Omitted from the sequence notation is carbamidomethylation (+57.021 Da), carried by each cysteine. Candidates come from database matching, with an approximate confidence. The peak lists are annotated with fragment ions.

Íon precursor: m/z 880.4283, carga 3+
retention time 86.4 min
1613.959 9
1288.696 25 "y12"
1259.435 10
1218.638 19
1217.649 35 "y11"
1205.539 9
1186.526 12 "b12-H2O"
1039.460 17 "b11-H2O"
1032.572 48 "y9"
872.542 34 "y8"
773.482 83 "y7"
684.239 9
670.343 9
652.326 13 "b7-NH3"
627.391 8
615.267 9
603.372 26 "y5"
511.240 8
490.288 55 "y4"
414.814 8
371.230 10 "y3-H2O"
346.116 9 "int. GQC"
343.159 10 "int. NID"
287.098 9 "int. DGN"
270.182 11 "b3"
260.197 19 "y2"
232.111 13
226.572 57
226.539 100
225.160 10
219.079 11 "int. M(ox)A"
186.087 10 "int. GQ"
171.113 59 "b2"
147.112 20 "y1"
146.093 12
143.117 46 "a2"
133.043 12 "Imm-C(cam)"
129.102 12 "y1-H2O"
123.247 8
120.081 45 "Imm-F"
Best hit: AVVDGNIDEGSFM(ox)AGQCVGLITEIK
P(correct): 90%
Molecular formula: C112H183N29O40S2; Error: +0.5 ppm; Matched intensity: 68%; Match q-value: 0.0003; Observed mass: 2638.263 Da

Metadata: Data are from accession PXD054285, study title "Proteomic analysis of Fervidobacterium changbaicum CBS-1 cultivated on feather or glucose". Species of origin: Fervidobacterium changbaicum. Conditions of this sample: strain: CBS-1; genome: CP026721. Digestion: trypsin. The experiment used Orbitrap Exploris 480 as its mass spectrometer.